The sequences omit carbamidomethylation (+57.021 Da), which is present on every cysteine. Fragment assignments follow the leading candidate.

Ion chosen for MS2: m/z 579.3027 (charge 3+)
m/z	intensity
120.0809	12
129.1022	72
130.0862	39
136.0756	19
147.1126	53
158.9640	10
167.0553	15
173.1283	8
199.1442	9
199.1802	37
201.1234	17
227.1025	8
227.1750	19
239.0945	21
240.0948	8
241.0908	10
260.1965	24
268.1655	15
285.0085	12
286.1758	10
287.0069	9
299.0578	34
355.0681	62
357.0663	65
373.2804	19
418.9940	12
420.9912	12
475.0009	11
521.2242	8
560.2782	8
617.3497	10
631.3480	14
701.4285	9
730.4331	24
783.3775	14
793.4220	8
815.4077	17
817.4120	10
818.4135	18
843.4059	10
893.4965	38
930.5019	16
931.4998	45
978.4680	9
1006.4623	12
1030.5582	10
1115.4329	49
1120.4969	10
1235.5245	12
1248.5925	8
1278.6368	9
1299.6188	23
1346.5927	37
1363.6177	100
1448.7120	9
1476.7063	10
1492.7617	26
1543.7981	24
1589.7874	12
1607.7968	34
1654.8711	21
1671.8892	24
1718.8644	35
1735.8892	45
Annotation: y1-H2O 129.1022 | y1-NH3 130.0862 | imm. Y 136.0756 | y1 147.1126 | b2-NH3 227.1025 | y2 260.1965 | y3 373.2804 | int. YLED 521.2242 | b9^2 560.2782 | y5 617.3497 | y6 730.4331 | a7 815.4077 | b7 843.4059 | y7 893.4965 | a8 978.4680 | b8 1006.4623 | y8 1030.5582 | b10 1248.5925 | y10 1278.6368 | b11-CH4SO 1299.6188 | b11-NH3 1346.5927 | b11 1363.6177 | a12 1448.7120 | b12 1476.7063 | y12 1492.7617 | y13-CH4SO 1543.7981 | b13 1589.7874 | y13 1607.7968 | precursor 1735.8892
Peptide: KDTLM[Oxidation]THYLEDILK [99%]
Elemental formula: C77H126N18O25S; Precursor mass error: +0.0 ppm; Intensity explained: 51%; Organism: Nitrososphaera viennensis; Residues the ladder does not order: T3-L4, M5-T6

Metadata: Origin (species): Nitrososphaera viennensis EN76. The protein sample was treated with trypsin for digestion. Mass spectrometer used: Q Exactive HF. Note that fragments of known charge are reported as if singly charged.